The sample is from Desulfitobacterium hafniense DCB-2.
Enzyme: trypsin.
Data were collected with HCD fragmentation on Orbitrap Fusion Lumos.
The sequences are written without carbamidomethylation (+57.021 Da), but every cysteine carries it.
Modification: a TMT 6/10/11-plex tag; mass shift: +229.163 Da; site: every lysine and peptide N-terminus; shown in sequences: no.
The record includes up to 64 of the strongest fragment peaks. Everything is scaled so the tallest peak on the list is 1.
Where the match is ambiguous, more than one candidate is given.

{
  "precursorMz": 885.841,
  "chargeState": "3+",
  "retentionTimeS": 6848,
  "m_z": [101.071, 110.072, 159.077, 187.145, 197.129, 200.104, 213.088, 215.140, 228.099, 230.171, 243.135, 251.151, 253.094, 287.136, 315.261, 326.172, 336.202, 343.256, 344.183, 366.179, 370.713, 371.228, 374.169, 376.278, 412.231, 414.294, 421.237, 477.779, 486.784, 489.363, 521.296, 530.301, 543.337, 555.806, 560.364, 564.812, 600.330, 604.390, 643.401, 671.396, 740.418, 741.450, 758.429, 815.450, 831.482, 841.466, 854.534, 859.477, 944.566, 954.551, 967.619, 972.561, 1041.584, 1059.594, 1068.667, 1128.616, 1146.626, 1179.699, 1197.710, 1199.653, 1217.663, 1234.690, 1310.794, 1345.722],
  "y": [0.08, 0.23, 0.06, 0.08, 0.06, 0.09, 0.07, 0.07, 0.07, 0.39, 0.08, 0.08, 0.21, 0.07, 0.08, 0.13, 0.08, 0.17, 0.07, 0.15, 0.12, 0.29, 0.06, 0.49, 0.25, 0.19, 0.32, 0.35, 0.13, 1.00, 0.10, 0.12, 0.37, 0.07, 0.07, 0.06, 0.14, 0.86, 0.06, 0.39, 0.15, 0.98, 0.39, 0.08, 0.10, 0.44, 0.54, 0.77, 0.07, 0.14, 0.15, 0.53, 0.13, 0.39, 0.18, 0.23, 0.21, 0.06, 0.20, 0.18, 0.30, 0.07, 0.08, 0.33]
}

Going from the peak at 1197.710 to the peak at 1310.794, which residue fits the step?
Observed difference: 113.084. Matching residue: leucine or isoleucine (L/I). Residue mass: 113.084.

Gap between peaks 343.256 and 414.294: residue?
The peaks are 71.038 apart, matching alanine (A) with residue mass 71.037.

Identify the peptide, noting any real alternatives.
  LAEQSTLSSAQIETIIHDIK	0.99

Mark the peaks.
101.071 → Q immonium
110.072 → H immonium
159.077 → SA internal
187.145 → TL-CO internal
197.129 → TL-H2O internal
200.104 → AQ internal
215.140 → TL internal
230.171 → tag ion
243.135 → IE internal
251.151 → IH internal
253.094 → HD internal
287.136 → SAQ internal
315.261 → a1
326.172 → IET-H2O internal
343.256 → b1
344.183 → IET internal
366.179 → IHD internal
371.228 → y4++
374.169 → SSAQ internal
376.278 → y1
414.294 → b2
489.363 → y2
543.337 → b3
604.390 → y3
643.401 → a4
671.396 → b4
740.418 → b5-H2O
741.450 → y4
758.429 → b5
831.482 → a6
841.466 → b6-H2O
854.534 → y5
859.477 → b6
944.566 → a7
954.551 → b7-H2O
967.619 → y6
972.561 → b7
1041.584 → b8-H2O
1059.594 → b8
1068.667 → y7
1128.616 → b9-H2O
1146.626 → b9
1179.699 → y8-H2O
1197.710 → y8
1199.653 → b10-H2O
1217.663 → b10
1310.794 → y9
1345.722 → b11

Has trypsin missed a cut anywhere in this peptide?
Missed cleavages: none.

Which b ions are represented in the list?
b1, b2, b3, b4, b5, b6, b7, b8, b9, b10 and b11.